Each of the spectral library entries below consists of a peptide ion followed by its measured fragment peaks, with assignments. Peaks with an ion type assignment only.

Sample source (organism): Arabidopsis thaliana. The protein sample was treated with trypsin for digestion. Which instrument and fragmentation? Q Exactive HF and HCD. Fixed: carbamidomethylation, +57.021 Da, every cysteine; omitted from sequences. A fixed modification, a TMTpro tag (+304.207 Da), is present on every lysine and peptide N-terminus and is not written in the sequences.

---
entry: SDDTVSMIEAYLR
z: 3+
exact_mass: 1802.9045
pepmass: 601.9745
x: [102.055, 104.053, 136.076, 158.092, 169.097, 175.119, 187.108, 191.085, 201.087, 215.139, 219.079, 235.108, 243.134, 249.159, 271.176, 277.154, 288.202, 305.214, 314.171, 364.150, 392.246, 434.238, 451.264, 507.273, 522.303, 622.299, 633.334, 651.345, 695.353, 705.336, 723.346, 764.428, 794.421, 822.415, 891.435, 895.468, 909.446, 982.500, 1022.474, 1040.487]
relInt: [0.07, 0.38, 0.31, 0.11, 0.06, 0.55, 0.05, 0.15, 0.09, 0.08, 0.17, 0.08, 0.15, 0.09, 0.19, 0.05, 0.11, 0.09, 0.10, 0.08, 0.13, 0.09, 0.14, 0.36, 0.58, 1.00, 0.09, 0.82, 0.12, 0.55, 0.99, 0.65, 0.08, 0.16, 0.41, 0.23, 0.22, 0.63, 0.05, 0.05]
ion: ["immonium E", "immonium M", "immonium Y", "y1-17", "int. VS-18", "y1", "int. VS", "int. SM-28", "int. EA", "int. IE-28", "int. SM", "int. AY", "int. IE", "int. YL-28", "y2-17", "int. YL", "y2", "intact tag", "int. IEA", "int. EAY", "b1", "y3-17", "y3", "b2", "y4", "b3", "y5-18", "y5", "a4", "b4-18", "b4", "y6", "a5", "b5", "b6-18", "y7", "b6", "y8", "b7-18", "b7"]
Certainty: almost certain

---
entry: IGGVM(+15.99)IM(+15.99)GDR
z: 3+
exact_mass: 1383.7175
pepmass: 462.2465
x: [104.053, 112.087, 158.093, 175.119, 305.215, 347.168, 390.304, 418.299, 430.205, 475.320, 494.203, 504.347, 532.342, 543.289, 603.416, 607.287, 631.410, 690.324, 778.449]
relInt: [0.23, 0.09, 0.16, 0.61, 0.52, 0.22, 0.21, 0.56, 0.40, 0.29, 0.17, 0.07, 1.00, 0.40, 0.26, 0.11, 0.54, 0.12, 0.07]
ion: ["immonium M", "immonium R-17", "y1-17", "y1", "intact tag", "y3", "a1", "b1", "y4-64", "b2", "y4", "a3", "b3", "y5-64", "a4", "y5", "b4", "y6-64", "b5"]
Certainty: almost certain

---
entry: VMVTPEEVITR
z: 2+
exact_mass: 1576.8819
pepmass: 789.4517
x: [102.056, 158.093, 175.119, 259.140, 305.215, 356.146, 376.288, 404.283, 455.215, 488.320, 535.325, 617.362, 634.394, 735.440, 843.460, 944.504, 1043.578, 1090.581, 1174.617]
relInt: [0.14, 0.22, 0.80, 0.15, 1.00, 0.28, 0.40, 0.68, 0.21, 0.40, 0.31, 0.30, 0.32, 0.50, 0.33, 0.19, 0.18, 0.17, 0.47]
ion: ["immonium E", "y1-17", "y1", "y2-17", "intact tag", "int. PEE", "a1", "b1", "int. PEEV", "y4", "b2", "y5", "b3", "b4", "y7", "y8", "y9", "b7", "y10"]
Certainty: almost certain

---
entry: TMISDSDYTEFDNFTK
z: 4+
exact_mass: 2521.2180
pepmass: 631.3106
x: [102.055, 104.053, 120.081, 136.076, 175.071, 185.056, 203.066, 203.102, 213.087, 230.078, 231.097, 231.113, 235.108, 247.108, 249.123, 263.102, 265.118, 305.214, 377.145, 405.124, 406.261, 451.319, 509.307, 519.292, 537.302, 552.367, 622.390, 650.386, 681.424, 699.435, 737.417, 813.478, 852.444, 928.505, 1054.502]
relInt: [0.07, 0.08, 1.00, 0.62, 0.07, 0.08, 0.17, 0.08, 0.04, 0.06, 0.13, 0.06, 0.05, 0.08, 0.05, 0.08, 0.05, 0.17, 0.06, 0.05, 0.49, 0.92, 0.10, 0.10, 0.92, 0.69, 0.09, 0.38, 0.04, 0.11, 0.10, 0.05, 0.12, 0.04, 0.18]
ion: ["immonium E", "immonium M", "immonium F", "immonium Y", "int. SD-28", "int. SD-18", "int. SD", "int. TE-28", "int. TE-18", "int. DN", "int. TE", "int. FT-18", "int. FD-28", "int. YT-18", "int. FT", "int. FD", "int. YT", "intact tag", "int. FDN", "int. SDSD", "b1", "y1", "a2", "b2-18", "b2", "y2", "a3", "b3", "y3-18", "y3", "b4", "y4", "b5", "y5", "b7"]
Certainty: almost certain

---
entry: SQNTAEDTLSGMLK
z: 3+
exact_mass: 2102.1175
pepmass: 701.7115
x: [102.055, 104.053, 305.214, 392.245, 451.319, 520.305, 564.403, 634.348, 649.357, 695.444, 735.397, 752.464, 806.431, 839.496, 935.473, 1050.498]
relInt: [0.19, 0.08, 0.27, 0.08, 1.00, 0.09, 0.30, 0.13, 0.08, 0.06, 0.21, 0.13, 0.18, 0.14, 0.09, 0.08]
ion: ["immonium E", "immonium M", "intact tag", "b1", "y1", "b2", "y2", "b3", "y9^2", "y3", "b4", "y4", "b5", "y5", "b6", "b7"]
Certainty: almost certain